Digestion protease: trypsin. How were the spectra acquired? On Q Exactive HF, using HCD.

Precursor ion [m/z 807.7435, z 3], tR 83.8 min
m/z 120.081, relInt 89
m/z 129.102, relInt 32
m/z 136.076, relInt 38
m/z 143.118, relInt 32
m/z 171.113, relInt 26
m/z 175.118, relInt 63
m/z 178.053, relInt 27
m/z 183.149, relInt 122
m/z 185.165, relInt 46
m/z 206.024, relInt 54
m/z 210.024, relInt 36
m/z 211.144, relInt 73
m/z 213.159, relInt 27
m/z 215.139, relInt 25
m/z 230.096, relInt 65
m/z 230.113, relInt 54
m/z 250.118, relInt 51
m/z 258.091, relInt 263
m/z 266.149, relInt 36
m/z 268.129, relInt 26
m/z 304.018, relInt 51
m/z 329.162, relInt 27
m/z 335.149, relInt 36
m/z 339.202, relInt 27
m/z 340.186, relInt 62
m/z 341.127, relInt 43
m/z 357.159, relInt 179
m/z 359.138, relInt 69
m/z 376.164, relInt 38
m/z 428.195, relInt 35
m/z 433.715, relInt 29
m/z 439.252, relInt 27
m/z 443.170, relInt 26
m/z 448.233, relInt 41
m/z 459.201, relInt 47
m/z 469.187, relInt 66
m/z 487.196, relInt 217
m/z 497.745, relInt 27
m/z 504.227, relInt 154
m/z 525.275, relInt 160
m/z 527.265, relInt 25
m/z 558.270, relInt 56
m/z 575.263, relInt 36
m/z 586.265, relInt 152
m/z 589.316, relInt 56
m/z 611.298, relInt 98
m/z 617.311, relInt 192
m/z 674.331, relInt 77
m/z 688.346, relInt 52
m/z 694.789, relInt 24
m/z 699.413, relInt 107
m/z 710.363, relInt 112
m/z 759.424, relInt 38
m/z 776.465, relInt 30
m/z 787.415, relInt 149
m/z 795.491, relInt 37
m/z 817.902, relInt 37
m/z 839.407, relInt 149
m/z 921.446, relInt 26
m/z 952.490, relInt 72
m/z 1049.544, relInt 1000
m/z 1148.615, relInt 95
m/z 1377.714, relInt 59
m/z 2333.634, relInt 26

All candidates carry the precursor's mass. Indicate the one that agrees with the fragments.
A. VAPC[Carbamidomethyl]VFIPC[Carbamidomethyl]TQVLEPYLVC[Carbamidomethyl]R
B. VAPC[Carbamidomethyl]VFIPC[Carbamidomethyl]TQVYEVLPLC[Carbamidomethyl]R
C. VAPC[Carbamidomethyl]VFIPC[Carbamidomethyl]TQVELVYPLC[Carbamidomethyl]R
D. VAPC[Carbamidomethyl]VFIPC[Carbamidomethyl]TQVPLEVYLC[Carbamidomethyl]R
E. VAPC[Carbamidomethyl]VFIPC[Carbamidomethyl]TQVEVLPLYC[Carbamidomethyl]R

Result: D, VAPC[Carbamidomethyl]VFIPC[Carbamidomethyl]TQVPLEVYLC[Carbamidomethyl]R. Matches (b and y ions) = 13 for A, 13 for B, 13 for C, 17 for D and 13 for E.

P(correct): 0.99
What each peak is: {"F immonium": 120.081, "Y immonium": 136.076, "a2+": 143.118, "b2+": 171.113, "y1+": 175.118, "internal-IP-CO": 183.149, "internal-IP": 211.144, "internal-PC[Carbamidomethyl]-CO": 230.096, "internal-TQ": 230.113, "internal-PC[Carbamidomethyl]": 258.091, "y2+": 335.149, "internal-PLE": 340.186, "internal-PC[Carbamidomethyl]T-H2O": 341.127, "internal-PC[Carbamidomethyl]V": 357.159, "internal-PC[Carbamidomethyl]T": 359.138, "b4+": 428.195, "internal-VPLE": 439.252, "y3+": 448.233, "internal-PC[Carbamidomethyl]TQ": 487.196, "internal-PC[Carbamidomethyl]VF": 504.227, "y8++": 525.275, "b5+": 527.265, "internal-PC[Carbamidomethyl]TQV": 586.265, "y4+": 611.298, "internal-PC[Carbamidomethyl]VFI": 617.311, "b6+": 674.331, "y5+": 710.363, "a7+": 759.424, "b7+": 787.415, "y13++": 817.902, "y6+": 839.407, "y7+": 952.490, "y8+": 1049.544, "y9+": 1148.615, "y11+": 1377.714}